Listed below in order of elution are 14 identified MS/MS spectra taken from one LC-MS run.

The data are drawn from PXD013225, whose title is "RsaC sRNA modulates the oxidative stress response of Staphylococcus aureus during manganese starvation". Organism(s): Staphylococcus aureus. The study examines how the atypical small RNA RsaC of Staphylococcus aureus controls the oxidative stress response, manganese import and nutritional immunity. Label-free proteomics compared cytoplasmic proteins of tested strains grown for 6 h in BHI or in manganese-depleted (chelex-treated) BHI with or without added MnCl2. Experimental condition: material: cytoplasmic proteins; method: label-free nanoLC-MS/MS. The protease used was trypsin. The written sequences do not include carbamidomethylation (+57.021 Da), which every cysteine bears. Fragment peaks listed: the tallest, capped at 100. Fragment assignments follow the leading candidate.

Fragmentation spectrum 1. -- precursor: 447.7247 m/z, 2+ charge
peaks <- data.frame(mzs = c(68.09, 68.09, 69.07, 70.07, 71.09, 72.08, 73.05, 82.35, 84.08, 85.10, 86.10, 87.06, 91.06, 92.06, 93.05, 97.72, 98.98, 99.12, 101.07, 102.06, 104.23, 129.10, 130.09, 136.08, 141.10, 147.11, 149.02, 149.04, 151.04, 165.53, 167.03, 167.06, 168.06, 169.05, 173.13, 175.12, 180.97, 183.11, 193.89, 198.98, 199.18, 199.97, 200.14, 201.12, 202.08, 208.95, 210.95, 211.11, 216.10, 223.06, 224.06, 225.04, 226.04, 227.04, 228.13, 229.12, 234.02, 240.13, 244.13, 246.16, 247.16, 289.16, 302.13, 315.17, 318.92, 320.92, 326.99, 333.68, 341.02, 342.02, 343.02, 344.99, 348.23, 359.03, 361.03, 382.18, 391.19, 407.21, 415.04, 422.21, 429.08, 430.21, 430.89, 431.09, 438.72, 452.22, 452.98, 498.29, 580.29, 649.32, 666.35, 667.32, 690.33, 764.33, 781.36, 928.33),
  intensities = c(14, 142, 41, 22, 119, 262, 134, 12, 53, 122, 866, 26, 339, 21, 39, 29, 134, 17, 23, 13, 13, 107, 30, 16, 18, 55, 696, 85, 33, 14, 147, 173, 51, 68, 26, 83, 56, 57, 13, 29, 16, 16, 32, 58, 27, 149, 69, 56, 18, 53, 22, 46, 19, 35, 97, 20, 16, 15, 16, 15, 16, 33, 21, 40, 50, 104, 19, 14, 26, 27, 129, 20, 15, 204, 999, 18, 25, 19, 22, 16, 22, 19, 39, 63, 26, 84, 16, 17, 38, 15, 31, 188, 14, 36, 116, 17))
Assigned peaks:
imm L/I 86.10
imm N 87.06
imm Q 101.07
imm Y 136.08
y1 175.12
a2 200.14
b2-NH3 211.11
b2 228.13
y2 289.16
b3 315.17
y6-H2O^2 382.18
y6^2 391.19
prec-H2O^2 438.72
y3 452.22
y4 580.29
y5-H2O 649.32
y5 667.32
y6-NH3 764.33
y6 781.36
Ranked matches:
  INSQYNR (secure)

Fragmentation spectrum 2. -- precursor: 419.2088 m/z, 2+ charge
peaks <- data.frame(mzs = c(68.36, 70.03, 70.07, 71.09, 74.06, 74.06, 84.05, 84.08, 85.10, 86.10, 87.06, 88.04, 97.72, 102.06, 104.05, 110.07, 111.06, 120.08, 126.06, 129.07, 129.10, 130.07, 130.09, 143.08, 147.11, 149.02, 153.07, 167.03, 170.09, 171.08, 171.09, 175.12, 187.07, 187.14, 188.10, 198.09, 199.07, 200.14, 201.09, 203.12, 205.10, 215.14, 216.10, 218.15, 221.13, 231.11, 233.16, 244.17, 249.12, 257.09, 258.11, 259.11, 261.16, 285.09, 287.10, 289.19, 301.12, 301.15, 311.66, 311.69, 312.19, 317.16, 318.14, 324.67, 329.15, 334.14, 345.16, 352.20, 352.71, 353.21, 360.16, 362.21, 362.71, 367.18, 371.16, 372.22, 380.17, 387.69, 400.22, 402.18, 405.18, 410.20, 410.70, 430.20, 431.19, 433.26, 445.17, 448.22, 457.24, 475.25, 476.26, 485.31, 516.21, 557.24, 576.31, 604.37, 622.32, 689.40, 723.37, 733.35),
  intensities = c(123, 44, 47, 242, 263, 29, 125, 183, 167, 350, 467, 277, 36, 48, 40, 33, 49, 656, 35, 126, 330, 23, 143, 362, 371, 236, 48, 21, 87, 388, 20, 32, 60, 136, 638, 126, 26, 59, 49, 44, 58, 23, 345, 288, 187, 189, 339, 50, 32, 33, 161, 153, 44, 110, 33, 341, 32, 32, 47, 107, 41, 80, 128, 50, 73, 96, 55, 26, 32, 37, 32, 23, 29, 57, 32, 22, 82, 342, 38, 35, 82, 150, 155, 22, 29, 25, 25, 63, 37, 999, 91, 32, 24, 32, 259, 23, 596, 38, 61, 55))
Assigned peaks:
imm T 74.06
imm E-H2O 84.05
imm K-NH3 84.08
a1 87.06
imm E 102.06
imm F 120.08
y1-H2O 129.10
y1-NH3 130.09
internal AA 143.08
y1 147.11
internal GE 187.07
a2 188.10
b2-H2O 198.09
b2-NH3 199.07
y2-H2O 200.14
internal EA 201.09
internal FG 205.10
b2 216.10
y2 218.15
internal TF-CO 221.13
internal TF-H2O 231.11
internal TF 249.12
internal GEA 258.11
y3 289.19
internal GEAA 329.15
internal FGE 334.14
b3-H2O 345.16
y4-H2O 400.22
b4-H2O 402.18
internal FGEA 405.18
prec-H2O^2 410.20
prec-NH3^2 410.70
y5-H2O 457.24
y5 475.25
y6 622.32
y7 723.37
Ranked matches:
  NTFGEAAK (secure)

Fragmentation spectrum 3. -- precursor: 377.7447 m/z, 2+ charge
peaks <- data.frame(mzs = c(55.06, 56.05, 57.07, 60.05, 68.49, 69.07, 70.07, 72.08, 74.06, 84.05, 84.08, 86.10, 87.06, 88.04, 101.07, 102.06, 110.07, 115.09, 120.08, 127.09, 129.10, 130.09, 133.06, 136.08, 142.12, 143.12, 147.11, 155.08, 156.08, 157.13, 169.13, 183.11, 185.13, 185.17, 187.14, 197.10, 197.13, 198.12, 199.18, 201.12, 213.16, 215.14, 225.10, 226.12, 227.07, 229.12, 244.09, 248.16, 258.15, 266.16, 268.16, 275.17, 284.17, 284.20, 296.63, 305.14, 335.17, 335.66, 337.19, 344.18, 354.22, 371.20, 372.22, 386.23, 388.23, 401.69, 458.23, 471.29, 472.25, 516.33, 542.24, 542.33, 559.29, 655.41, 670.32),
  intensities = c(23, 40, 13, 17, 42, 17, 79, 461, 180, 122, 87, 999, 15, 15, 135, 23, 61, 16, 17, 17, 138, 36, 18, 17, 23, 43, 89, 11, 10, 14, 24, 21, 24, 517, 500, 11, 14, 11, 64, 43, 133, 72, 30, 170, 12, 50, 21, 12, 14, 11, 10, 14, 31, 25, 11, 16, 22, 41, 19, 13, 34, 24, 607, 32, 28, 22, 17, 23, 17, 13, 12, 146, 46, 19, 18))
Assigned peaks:
imm P 70.07
imm V 72.08
imm Q-NH3 84.05
imm K-NH3 84.08
imm L/I 86.10
imm Q 101.07
y1-H2O 129.10
y1-NH3 130.09
y1 147.11
internal IA-CO 157.13
internal VP-CO 169.13
internal IA 185.13
a2 185.17
internal VP 197.13
internal PQ-CO 198.12
b2 213.16
internal PQ 226.12
y2-NH3 258.15
internal AVP 268.16
y2 275.17
b3 284.20
y3-H2O 354.22
y3 372.22
y4 471.29
y5 542.33
y6 655.41
Ranked matches:
  VIAVPQK (secure)

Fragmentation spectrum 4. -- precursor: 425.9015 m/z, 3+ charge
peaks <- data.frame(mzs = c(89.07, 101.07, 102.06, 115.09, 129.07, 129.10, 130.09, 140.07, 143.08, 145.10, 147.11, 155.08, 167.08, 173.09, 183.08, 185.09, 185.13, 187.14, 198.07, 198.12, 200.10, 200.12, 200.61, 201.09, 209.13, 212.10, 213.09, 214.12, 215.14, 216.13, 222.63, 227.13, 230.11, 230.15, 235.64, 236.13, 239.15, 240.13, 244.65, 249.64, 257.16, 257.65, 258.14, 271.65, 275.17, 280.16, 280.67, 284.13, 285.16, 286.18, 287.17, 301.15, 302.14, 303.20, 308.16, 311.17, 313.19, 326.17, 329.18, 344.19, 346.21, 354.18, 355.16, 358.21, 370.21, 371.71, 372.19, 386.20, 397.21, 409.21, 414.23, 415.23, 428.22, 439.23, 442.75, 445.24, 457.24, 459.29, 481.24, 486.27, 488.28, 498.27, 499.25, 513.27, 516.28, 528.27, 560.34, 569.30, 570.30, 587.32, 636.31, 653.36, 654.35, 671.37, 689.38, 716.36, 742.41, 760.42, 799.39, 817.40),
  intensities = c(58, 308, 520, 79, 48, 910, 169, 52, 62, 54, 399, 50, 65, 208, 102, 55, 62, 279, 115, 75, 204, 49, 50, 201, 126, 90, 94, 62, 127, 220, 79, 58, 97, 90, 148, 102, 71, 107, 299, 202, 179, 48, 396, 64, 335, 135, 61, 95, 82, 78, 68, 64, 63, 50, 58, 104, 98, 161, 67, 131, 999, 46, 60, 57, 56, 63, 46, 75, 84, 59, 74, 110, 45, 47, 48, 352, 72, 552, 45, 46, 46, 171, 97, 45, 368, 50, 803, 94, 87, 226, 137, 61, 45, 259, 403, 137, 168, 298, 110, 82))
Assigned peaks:
imm Q 101.07
imm E 102.06
internal AA-CO 115.09
y1-H2O 129.10
y1-NH3 130.09
internal AA 143.08
internal TA-CO 145.10
y1 147.11
internal TA-H2O 155.08
internal TA 173.09
internal AE-H2O 183.08
internal LA 185.13
internal TL-CO 187.14
b2-H2O 198.12
internal AQ 200.10
internal AE 201.09
internal QT-H2O 212.10
b4-H2O^2 214.12
internal TL 215.14
b2 216.13
internal QT 230.11
y4^2 230.15
b5-H2O^2 249.64
y2-H2O 257.16
y2-NH3 258.14
y2 275.17
y5^2 280.67
internal AET-H2O 284.13
b6-H2O^2 285.16
internal TLA 286.18
internal QTA 301.15
internal AET 302.14
internal LAQ 313.19
y3-NH3 329.18
b3 344.19
y3 346.21
internal KQT 358.21
y7-H2O^2 371.71
internal QTAA 372.19
b8^2 409.21
internal TLAQ 414.23
b4-NH3 428.22
b4 445.24
y4 459.29
a5 488.28
b5-H2O 498.27
b5-NH3 499.25
b5 516.28
y5 560.34
b6-H2O 569.30
b6 587.32
y6-H2O 671.37
y6 689.38
b7 716.36
y7-H2O 742.41
y7 760.42
b8-H2O 799.39
b8 817.40
Ranked matches:
  SKQTAAETLAQK (secure)

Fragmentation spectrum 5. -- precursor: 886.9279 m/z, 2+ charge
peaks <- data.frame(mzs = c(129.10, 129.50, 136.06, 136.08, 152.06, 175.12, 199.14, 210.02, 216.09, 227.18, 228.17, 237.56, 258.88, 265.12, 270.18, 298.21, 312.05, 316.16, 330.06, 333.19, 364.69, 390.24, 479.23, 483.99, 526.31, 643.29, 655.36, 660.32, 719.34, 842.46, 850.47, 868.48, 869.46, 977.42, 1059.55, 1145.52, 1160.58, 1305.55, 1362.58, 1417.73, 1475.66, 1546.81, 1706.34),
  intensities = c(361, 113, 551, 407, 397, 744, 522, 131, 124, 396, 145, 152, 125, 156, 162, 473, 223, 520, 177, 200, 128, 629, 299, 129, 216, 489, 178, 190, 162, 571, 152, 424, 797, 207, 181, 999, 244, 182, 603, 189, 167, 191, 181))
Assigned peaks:
y1-H2O 129.10
b2 199.14
internal VLG 270.18
b3 298.21
y8 719.34
y10 977.42
y12 1145.52
y13 1305.55
y14 1362.58
y15 1475.66
Ranked matches:
  VVVLGCPAEEGGENGSAK (probable)

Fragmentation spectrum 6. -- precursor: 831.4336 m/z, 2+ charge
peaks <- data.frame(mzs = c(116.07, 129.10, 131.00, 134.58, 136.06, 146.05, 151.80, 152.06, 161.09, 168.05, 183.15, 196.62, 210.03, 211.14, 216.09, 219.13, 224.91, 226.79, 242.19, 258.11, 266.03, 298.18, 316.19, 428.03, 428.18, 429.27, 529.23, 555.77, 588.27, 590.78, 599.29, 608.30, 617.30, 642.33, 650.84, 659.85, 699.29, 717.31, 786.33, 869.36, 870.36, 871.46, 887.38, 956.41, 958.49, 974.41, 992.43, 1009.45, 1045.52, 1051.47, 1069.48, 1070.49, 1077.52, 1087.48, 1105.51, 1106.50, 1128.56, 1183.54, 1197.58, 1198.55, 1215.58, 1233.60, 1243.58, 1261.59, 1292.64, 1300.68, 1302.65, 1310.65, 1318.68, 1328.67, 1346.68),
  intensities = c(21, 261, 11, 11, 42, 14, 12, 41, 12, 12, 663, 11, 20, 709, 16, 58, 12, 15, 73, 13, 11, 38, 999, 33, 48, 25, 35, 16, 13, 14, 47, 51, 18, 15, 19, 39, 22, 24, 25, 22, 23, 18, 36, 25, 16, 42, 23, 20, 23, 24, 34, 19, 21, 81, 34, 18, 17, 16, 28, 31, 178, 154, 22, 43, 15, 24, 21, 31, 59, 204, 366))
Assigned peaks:
internal IP-CO 183.15
internal IP 211.14
y2 219.13
b2 242.19
y3-H2O 298.18
y3 316.19
internal PSNE 428.18
y4 429.27
internal PSNET 529.23
b12-H2O^2 608.30
b12^2 617.30
b8 871.46
b9 958.49
b10 1045.52
b11-H2O 1128.56
b12-H2O 1215.58
b12 1233.60
a13 1318.68
b13-H2O 1328.67
b13 1346.68
Ranked matches:
  IKPSNETTSSTSIPIS (probable)

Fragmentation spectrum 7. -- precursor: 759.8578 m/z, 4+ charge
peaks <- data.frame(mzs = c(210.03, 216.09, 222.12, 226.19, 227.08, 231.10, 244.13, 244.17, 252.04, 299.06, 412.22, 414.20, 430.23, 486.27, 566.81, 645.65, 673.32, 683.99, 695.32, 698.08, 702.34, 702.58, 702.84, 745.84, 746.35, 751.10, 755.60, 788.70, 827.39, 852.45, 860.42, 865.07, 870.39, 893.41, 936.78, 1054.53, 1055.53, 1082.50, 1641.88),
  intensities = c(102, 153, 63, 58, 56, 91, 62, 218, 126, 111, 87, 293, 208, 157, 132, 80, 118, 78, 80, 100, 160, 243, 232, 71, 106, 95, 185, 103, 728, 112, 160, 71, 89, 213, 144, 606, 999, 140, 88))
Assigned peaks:
b2 231.10
internal DK 244.13
y2 244.17
b4-H2O 412.22
y7^2 414.20
b4 430.23
y4 486.27
y17^3 645.65
b6 673.32
y18^3 683.99
y12^2 695.32
y25^4 702.34
y25^4 isotope 702.58
y25^4 2nd isotope 702.84
y13^2 745.84
y13^2 isotope 746.35
prec-NH3^4 755.60
y21^3 788.70
y7 827.39
y15^2 860.42
y24^3 893.41
y19^2 1082.50
Ranked matches:
  TEKAQDSLNDNTTKTMTSDKPEDNQPK (secure)

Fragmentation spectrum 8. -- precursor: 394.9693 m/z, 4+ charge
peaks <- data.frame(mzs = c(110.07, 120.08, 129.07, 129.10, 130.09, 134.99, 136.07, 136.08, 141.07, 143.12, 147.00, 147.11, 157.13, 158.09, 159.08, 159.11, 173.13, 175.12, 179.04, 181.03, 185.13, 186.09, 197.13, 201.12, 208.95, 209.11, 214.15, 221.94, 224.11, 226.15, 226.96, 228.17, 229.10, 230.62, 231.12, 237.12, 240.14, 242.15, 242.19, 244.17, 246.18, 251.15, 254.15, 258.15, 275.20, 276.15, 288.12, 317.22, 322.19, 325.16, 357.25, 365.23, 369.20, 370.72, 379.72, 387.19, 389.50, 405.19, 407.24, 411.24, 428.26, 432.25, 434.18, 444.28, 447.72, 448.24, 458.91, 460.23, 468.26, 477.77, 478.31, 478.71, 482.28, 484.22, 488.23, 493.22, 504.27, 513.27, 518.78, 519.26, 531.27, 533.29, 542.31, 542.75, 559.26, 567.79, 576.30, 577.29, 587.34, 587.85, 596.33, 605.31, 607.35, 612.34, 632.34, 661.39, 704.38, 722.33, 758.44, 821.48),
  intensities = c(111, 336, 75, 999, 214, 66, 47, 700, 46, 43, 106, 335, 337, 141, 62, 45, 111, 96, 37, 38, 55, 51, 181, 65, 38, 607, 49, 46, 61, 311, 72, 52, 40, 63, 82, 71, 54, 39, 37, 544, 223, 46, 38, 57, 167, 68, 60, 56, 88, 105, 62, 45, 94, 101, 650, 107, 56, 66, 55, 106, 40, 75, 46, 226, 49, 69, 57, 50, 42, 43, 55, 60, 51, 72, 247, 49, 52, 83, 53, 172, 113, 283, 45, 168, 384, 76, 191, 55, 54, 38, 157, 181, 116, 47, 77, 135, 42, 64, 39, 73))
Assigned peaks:
imm H 110.07
a2 157.13
y1-NH3 158.09
y1 175.12
b2 185.13
y3 369.20
y7^2 411.24
y8^2 468.26
y4 482.28
y9^2 518.78
y10-NH3^2 567.79
y10^2 576.30
y5 596.33
y7 821.48
Ranked matches:
  AIQIDTNPKNIGHR (probable)
Another precursor seems to contribute: NAIKQFDPKTGEVK, charge 4, m/z 394.47; its peaks: y1 147.11, b2 186.09, y2 246.18, y4 432.25, y5 533.29, y6 661.39, y7 758.44

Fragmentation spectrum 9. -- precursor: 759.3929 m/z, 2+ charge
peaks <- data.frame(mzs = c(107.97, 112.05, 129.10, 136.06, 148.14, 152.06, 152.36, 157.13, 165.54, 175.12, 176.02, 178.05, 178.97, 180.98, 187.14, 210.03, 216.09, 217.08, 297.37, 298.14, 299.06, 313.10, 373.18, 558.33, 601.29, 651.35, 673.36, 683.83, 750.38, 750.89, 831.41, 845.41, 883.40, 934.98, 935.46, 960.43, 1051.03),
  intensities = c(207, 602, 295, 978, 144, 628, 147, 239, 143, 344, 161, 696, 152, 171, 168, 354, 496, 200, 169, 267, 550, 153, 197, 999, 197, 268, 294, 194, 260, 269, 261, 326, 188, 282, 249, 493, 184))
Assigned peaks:
y1 175.12
b2 217.08
b3 373.18
y5 558.33
y11^2 651.35
y6 673.36
prec-H2O^2 750.38
prec-NH3^2 750.89
b7 845.41
b8 960.43
Ranked matches:
  SERIIMDDAAIQR (probable)

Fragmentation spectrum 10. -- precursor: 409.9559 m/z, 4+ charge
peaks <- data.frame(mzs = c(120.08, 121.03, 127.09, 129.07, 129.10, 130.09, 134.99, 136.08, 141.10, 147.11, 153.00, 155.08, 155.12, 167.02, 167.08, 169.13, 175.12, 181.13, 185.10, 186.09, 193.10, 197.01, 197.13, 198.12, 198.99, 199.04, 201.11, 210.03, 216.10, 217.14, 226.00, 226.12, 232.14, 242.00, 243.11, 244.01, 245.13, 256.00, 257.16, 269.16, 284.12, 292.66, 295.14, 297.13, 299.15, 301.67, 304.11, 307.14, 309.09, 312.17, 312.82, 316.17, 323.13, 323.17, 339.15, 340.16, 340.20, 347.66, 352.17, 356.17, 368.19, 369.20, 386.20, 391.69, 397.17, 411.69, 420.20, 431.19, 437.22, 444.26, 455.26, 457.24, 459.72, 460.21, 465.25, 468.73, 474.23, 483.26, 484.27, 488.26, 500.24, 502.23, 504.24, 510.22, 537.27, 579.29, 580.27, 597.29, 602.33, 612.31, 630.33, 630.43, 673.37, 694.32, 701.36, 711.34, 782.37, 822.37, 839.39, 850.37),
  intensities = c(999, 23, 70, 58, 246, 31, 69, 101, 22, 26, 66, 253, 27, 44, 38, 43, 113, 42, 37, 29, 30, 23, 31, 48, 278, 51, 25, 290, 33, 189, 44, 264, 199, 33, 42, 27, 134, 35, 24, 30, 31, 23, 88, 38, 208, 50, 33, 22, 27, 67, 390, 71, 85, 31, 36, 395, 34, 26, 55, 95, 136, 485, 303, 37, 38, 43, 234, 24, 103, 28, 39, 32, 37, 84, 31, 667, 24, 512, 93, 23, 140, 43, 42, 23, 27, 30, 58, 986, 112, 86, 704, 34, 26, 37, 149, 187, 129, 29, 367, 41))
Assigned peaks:
b3-H2O^2 120.08
internal PG-CO 127.09
internal AG 129.07
internal PG 155.08
y1 175.12
y3^2 185.10
internal AN 186.09
internal APG 226.12
y2 232.14
internal GAN 243.11
internal PF 245.13
b3 257.16
internal GEP 284.12
y5^2 299.15
y9^3 312.82
internal PFA 316.17
internal PGAN 340.16
y6-NH3^2 347.66
y3-NH3 352.17
y6^2 356.17
b4-H2O 368.19
y3 369.20
b4 386.20
y7^2 391.69
y8-NH3^2 411.69
y8^2 420.20
internal GEPF 431.19
internal PGANP 437.22
a5 455.26
y9-NH3^2 460.21
b5-H2O 465.25
y9^2 468.73
b5 483.26
y4 500.24
y10^2 504.24
y5-NH3 580.27
y5 597.29
a6 602.33
b6-H2O 612.31
b6 630.33
a7 673.37
b7 701.36
y6 711.34
y7 782.37
y8-NH3 822.37
y8 839.39
Ranked matches:
  KAGEPFAPGANPMHGR (secure)

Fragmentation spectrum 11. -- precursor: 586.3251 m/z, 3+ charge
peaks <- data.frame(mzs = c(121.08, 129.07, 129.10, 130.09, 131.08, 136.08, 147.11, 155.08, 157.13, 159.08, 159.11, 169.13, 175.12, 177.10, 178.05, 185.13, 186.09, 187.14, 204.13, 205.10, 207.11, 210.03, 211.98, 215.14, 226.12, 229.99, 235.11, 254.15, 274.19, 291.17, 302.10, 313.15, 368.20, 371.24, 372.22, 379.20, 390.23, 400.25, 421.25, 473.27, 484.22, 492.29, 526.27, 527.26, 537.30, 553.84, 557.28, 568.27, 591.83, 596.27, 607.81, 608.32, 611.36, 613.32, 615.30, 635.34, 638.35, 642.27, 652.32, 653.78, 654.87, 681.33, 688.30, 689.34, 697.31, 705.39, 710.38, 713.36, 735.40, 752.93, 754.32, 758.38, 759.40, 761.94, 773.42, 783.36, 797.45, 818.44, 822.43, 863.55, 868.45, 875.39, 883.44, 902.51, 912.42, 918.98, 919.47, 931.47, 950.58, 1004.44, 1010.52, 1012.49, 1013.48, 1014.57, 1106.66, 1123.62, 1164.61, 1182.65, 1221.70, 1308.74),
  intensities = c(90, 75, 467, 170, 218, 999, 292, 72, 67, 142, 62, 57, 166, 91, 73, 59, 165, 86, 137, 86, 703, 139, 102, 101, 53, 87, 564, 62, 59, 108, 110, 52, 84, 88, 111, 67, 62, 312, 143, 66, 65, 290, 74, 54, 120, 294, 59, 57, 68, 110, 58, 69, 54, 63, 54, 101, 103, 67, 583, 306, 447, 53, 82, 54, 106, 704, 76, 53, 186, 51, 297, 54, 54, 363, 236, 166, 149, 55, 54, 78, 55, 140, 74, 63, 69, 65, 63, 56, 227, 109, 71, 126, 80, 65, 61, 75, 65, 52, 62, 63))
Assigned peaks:
y1-H2O 129.10
y1-NH3 130.09
imm Y 136.08
y1 147.11
a2 207.11
b2 235.11
internal PGV 254.15
y4 400.25
y11^2 553.84
y12^2 611.36
y13^2 654.87
y14^2 705.39
y15-H2O^2 752.93
y15^2 761.94
y16^2 797.45
y8 863.55
y9 950.58
y11 1106.66
y12 1221.70
y13 1308.74
Ranked matches:
  YALTSDGVSPRPIPGVK (secure)
Another precursor seems to contribute: FGDSVTTDHISPAGAIGKDTPAGK, charge 4, m/z 586.30; its peaks: y2 204.13, b2 205.10, y4 372.22, y5 473.27, y8 773.42, y11 1014.57, y13 1182.65

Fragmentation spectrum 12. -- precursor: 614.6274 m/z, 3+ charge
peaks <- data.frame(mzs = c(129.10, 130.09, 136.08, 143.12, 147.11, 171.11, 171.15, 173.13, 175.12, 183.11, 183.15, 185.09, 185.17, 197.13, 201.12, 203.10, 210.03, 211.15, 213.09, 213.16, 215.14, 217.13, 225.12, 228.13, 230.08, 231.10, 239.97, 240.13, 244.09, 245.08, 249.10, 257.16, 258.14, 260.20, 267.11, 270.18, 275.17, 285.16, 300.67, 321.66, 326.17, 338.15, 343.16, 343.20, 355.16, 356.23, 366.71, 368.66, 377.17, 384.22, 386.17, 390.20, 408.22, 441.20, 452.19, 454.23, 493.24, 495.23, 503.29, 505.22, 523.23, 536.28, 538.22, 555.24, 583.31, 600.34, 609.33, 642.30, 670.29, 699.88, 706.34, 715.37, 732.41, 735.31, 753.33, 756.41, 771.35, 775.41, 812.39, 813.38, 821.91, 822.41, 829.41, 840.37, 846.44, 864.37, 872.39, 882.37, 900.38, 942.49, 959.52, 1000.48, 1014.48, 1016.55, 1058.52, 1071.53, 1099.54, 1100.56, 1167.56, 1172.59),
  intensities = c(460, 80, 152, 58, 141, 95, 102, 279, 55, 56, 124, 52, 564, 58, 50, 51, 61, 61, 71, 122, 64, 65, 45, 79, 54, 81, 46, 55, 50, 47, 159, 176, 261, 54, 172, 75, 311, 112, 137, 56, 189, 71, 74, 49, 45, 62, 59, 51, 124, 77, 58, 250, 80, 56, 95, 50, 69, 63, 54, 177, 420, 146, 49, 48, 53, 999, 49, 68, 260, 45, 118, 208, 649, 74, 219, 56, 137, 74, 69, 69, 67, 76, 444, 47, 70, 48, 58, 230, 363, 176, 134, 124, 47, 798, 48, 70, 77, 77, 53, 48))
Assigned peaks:
y1-H2O 129.10
y1-NH3 130.09
y1 147.11
internal PI-CO 183.15
internal DP-CO 185.09
internal TE-CO 203.10
internal PI 211.15
internal DP 213.09
internal LN 228.13
internal ND 230.08
internal TE 231.10
internal DQ 244.09
b2-H2O 249.10
y2-H2O 257.16
y2-NH3 258.14
b2 267.11
y2 275.17
y5^2 300.67
internal DPI 326.17
b3 338.15
internal LND 343.16
b7-H2O^2 377.17
b7^2 386.17
y3 390.20
internal DPID 441.20
b4 452.19
a5 495.23
y4 503.29
b5-H2O 505.22
b5 523.23
y5-NH3 583.31
y5 600.34
a6 642.30
b6 670.29
y6 715.37
b7-H2O 753.33
b7 771.35
y7-NH3 812.39
y7-NH3 isotope 813.38
y7 829.41
a8 872.39
b8-H2O 882.37
b8 900.38
y8 942.49
y9 1071.53
y10 1172.59
Ranked matches:
  EHANAFTELNDPIDQK (secure)

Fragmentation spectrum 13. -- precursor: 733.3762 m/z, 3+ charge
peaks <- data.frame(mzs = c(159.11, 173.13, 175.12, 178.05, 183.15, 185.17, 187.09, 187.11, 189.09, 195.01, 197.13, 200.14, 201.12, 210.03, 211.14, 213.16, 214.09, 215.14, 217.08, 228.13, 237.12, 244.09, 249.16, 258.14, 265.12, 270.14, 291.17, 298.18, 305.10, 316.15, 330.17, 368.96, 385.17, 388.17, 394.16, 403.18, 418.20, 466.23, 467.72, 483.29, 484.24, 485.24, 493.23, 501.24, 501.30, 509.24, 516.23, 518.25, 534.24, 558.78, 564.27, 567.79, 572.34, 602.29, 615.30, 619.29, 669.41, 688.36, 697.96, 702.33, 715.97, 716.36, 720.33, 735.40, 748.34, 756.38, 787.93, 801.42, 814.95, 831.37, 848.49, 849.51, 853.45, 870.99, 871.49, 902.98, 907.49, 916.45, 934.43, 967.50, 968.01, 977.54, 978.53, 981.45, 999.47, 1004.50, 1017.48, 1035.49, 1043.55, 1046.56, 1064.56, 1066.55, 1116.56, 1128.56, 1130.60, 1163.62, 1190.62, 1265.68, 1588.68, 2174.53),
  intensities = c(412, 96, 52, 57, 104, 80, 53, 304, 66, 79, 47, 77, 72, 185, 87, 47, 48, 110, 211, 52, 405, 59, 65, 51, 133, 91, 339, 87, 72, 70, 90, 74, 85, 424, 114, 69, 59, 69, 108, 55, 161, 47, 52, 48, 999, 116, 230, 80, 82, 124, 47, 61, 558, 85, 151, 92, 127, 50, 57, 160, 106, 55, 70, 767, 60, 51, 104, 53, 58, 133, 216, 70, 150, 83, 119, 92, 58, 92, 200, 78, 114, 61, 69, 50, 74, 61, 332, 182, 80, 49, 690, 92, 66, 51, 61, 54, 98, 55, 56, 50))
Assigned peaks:
a2 237.12
b2 265.12
b3 394.16
b4 493.23
y6-NH3 702.33
y13^2 787.93
y14^2 853.45
y15^2 902.98
y9 1043.55
Ranked matches:
  TYEVMYIVRPNIEEDAKK (probable)

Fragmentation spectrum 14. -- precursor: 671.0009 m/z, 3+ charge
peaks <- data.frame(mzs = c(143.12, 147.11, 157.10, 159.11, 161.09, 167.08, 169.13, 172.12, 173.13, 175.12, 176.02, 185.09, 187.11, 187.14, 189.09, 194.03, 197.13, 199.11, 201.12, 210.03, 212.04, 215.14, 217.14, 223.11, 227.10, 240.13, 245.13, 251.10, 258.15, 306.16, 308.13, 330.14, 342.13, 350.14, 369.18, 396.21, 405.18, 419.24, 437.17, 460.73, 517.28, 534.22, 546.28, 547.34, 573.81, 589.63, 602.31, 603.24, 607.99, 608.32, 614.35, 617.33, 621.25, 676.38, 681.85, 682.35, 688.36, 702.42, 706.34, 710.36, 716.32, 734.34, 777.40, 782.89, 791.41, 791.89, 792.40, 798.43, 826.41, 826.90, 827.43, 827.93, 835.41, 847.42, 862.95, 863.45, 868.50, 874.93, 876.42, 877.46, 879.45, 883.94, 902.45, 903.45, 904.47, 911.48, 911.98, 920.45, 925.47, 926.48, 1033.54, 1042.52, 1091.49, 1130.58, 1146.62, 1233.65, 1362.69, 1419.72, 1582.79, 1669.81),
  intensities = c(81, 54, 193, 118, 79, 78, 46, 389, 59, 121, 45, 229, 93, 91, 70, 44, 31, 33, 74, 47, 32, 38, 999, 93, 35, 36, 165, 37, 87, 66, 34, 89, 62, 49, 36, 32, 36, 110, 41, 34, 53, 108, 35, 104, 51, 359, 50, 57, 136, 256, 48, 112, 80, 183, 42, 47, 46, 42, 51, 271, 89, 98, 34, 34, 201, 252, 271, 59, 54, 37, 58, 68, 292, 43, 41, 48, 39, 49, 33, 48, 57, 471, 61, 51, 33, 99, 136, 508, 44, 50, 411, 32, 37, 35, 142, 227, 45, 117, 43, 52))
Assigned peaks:
internal PS-CO 157.10
internal PS-H2O 167.08
internal SL-CO 173.13
y1 175.12
internal PS 185.09
internal SL 201.12
a2 217.14
internal SY-CO 223.11
internal EK-H2O 240.13
b2 245.13
internal SY 251.10
internal EK 258.15
y2 306.16
internal SYG 308.13
internal YGE 350.14
y6^2 396.21
internal PSYG 405.18
y3 419.24
internal SYGE 437.17
y7^2 460.73
y8^2 517.28
internal PSYGE 534.22
y4 547.34
y9^2 573.81
y15^3 589.63
y10-H2O^2 608.32
y10^2 617.33
internal PSYGES 621.25
y5 676.38
y11^2 681.85
y11^2 isotope 682.35
y12^2 710.36
y13-H2O^2 782.89
y6 791.41
y13^2 791.89
y13^2 isotope 792.40
y14-H2O^2 826.41
y14-NH3^2 826.90
y14^2 835.41
y15-H2O^2 874.93
y15^2 883.94
y7 920.45
y8 1033.54
y9 1146.62
y10 1233.65
y11 1362.69
y12 1419.72
y13 1582.79
y14 1669.81
Ranked matches:
  MIPSYGESLIEDEKLMR (secure)